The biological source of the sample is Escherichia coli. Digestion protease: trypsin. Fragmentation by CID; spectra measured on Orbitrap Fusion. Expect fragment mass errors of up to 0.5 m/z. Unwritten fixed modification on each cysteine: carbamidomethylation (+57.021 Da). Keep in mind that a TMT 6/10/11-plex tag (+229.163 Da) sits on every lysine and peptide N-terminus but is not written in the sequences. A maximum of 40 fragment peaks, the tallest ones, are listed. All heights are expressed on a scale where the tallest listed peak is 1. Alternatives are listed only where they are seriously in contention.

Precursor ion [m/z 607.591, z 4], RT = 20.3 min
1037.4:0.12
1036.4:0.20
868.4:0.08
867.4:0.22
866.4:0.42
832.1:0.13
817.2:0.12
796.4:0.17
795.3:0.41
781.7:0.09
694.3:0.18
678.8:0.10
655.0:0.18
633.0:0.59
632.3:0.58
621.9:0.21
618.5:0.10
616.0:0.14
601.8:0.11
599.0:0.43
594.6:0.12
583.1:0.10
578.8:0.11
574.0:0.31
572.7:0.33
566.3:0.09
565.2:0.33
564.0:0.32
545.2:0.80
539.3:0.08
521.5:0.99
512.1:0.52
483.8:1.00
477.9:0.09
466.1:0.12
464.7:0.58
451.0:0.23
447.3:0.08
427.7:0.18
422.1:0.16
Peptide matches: {"SLLKPEHQGLATEVMCR": "firm, 99%"}
Mods: only the fixed ones
Formula: C99[13C]8H181N27[15N]2O30S2
Monoisotopic mass: 2426.3180 Da
Matched intensity: 63%
Backbone bonds with an ion: 10 of 16
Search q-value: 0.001
Species: Escherichia coli
Residues the ladder does not order: S1-K4, P5-E6, M15-R17
Peak identities:
1037.4:0.12 "y9 13C"
1036.4:0.20 "y9"
868.4:0.08 "unassigned"
867.4:0.22 "y7 13C"
866.4:0.42 "y7"
832.1:0.13 "unassigned"
817.2:0.12 "b11++"
796.4:0.17 "y6 13C"
795.3:0.41 "y6"
781.7:0.09 "b10++"
694.3:0.18 "y5"
678.8:0.10 "unassigned"
655.0:0.18 "b14+++"
633.0:0.59 "unassigned"
632.3:0.58 "unassigned"
621.9:0.21 "b13+++"
618.5:0.10 "unassigned"
616.0:0.14 "unassigned"
601.8:0.11 "unassigned"
599.0:0.43 "unassigned"
594.6:0.12 "unassigned"
583.1:0.10 "y10++"
578.8:0.11 "b12+++"
574.0:0.31 "unassigned"
572.7:0.33 "unassigned"
566.3:0.09 "y4 13C"
565.2:0.33 "y4"
564.0:0.32 "b6++"
545.2:0.80 "b11+++"
539.3:0.08 "unassigned"
521.5:0.99 "b10+++"
512.1:0.52 "unassigned"
483.8:1.00 "b9+++"
477.9:0.09 "unassigned"
466.1:0.12 "y3"
464.7:0.58 "b8+++"
451.0:0.23 "b4++"
447.3:0.08 "unassigned"
427.7:0.18 "unassigned"
422.1:0.16 "unassigned"